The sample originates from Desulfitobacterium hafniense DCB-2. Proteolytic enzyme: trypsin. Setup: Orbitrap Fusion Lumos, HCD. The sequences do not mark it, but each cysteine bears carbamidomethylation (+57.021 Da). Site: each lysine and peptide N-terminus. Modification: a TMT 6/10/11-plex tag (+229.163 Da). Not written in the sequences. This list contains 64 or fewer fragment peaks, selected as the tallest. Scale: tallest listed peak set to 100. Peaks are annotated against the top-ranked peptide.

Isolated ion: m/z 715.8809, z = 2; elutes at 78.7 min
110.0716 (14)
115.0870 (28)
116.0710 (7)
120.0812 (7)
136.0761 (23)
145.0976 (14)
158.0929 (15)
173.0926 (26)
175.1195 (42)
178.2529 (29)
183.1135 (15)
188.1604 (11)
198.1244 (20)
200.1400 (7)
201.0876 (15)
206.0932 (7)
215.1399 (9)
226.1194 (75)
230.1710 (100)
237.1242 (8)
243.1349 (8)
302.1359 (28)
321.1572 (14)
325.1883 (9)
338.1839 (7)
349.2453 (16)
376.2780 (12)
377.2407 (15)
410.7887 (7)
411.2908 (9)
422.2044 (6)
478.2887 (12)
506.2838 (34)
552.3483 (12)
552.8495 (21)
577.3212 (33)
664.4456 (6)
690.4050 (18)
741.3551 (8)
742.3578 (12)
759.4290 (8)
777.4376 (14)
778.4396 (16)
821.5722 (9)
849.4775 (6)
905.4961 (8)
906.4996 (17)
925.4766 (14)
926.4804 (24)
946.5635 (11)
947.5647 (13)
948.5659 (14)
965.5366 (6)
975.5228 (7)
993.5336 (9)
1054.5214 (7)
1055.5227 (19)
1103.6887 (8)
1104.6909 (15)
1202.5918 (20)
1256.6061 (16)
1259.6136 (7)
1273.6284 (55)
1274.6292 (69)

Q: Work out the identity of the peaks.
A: 230.1710 intact tag; 175.1195 y1; 506.2838 b2; 577.3212 b3; 136.0761 immonium Y; 690.4050 b4; 349.2453 a1; 158.0929 y1-NH3; 377.2407 b1; 321.1572 y2-NH3; 777.4376 b5; 925.4766 y9; 478.2887 a2; 905.4961 b7; 741.3551 y7; 759.4290 b5-H2O; 1054.5214 y10; 338.1839 y2; 120.0812 immonium F; 422.2044 y3-NH3

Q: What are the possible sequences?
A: FEAISAGSTYR
ID confidence: near certain, 99%